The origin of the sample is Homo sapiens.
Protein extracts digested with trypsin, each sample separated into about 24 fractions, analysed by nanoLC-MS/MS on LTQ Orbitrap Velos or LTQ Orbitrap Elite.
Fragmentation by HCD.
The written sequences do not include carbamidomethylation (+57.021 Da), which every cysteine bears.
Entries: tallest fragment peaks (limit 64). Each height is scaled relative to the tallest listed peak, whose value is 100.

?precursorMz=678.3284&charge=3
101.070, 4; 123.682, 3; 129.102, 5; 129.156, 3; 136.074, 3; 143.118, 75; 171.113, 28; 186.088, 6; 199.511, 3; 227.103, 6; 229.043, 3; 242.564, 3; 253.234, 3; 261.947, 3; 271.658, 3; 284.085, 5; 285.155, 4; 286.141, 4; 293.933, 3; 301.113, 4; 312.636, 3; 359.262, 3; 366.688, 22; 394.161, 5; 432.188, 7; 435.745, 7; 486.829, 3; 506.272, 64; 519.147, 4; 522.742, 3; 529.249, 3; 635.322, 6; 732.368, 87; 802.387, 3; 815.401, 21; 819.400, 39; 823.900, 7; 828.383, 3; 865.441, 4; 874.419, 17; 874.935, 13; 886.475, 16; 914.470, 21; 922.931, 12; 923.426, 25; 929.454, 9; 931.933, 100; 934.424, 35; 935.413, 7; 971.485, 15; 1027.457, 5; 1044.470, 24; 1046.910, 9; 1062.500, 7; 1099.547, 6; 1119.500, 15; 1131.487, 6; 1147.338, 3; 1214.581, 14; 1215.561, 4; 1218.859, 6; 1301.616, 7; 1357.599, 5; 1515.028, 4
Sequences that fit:
  AVDTNRASVGQDSPEPRSF	99%
PTMs: none
Molecular formula: C84H133N27O32
Bonds covered: 11 of 18
Taxon: Homo sapiens
Observed mass: 2031.963 Da
Order not fixed by the main ion series: A1-V2, N5-S8, P16-F19
Labelled peaks:
101.070, 4 immonium Q; 123.682, 3 ?; 129.102, 5 ?; 129.156, 3 ?; 136.074, 3 ?; 143.118, 75 a2; 171.113, 28 b2; 186.088, 6 int. GQ; 199.511, 3 ?; 227.103, 6 int. PE; 229.043, 3 ?; 242.564, 3 ?; 253.234, 3 ?; 261.947, 3 ?; 271.658, 3 ?; 284.085, 5 ?; 285.155, 4 int. VGQ; 286.141, 4 b3; 293.933, 3 ?; 301.113, 4 int. GQD; 312.636, 3 ?; 359.262, 3 ?; 366.688, 22 y6^2; 394.161, 5 ?; 432.188, 7 ?; 435.745, 7 ?; 486.829, 3 ?; 506.272, 64 y4; 519.147, 4 ?; 522.742, 3 y9-H2O^2; 529.249, 3 ?; 635.322, 6 y5; 732.368, 87 y6; 802.387, 3 ?; 815.401, 21 b8; 819.400, 39 y7; 823.900, 7 y15^2; 828.383, 3 ?; 865.441, 4 ?; 874.419, 17 y16^2; 874.935, 13 ?; 886.475, 16 a9; 914.470, 21 b9; 922.931, 12 y17-H2O^2; 923.426, 25 y17-NH3^2; 929.454, 9 ?; 931.933, 100 y17^2; 934.424, 35 y8; 935.413, 7 ?; 971.485, 15 b10; 1027.457, 5 ?; 1044.470, 24 y9-H2O; 1046.910, 9 ?; 1062.500, 7 y9; 1099.547, 6 b11; 1119.500, 15 y10; 1131.487, 6 ?; 1147.338, 3 ?; 1214.581, 14 b12; 1215.561, 4 ?; 1218.859, 6 ?; 1301.616, 7 b13; 1357.599, 5 ?; 1515.028, 4 ?